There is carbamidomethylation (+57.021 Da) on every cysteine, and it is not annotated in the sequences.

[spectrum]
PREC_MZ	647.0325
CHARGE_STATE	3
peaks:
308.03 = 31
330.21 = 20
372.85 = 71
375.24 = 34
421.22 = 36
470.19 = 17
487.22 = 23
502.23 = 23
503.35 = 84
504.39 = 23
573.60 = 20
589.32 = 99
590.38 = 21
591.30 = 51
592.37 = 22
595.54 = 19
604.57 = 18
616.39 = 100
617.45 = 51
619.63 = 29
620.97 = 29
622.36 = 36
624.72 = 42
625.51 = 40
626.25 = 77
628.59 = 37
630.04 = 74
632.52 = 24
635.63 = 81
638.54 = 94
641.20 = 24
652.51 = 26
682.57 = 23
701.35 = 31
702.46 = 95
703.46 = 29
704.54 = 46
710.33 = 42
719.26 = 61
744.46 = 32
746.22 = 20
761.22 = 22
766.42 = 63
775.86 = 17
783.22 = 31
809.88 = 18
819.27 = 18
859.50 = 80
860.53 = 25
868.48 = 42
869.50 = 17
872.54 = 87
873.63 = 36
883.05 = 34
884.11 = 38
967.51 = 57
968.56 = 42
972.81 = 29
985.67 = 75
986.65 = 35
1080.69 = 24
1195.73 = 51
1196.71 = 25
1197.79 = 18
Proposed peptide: unidentified

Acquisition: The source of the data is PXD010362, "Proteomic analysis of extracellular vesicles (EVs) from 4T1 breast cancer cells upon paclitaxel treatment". The sample analysed here came from Mus musculus. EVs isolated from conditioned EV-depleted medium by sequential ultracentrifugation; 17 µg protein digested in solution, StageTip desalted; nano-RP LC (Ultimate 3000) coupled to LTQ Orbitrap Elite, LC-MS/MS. Sample details: strain: 4T1; material: extracellular vesicles; treatment: paclitaxel; time: 72 h; medium: EV-depleted medium with 5% FBS. For these measurements the instrument was LTQ Orbitrap Elite. Fragment tolerance: 0.5 m/z.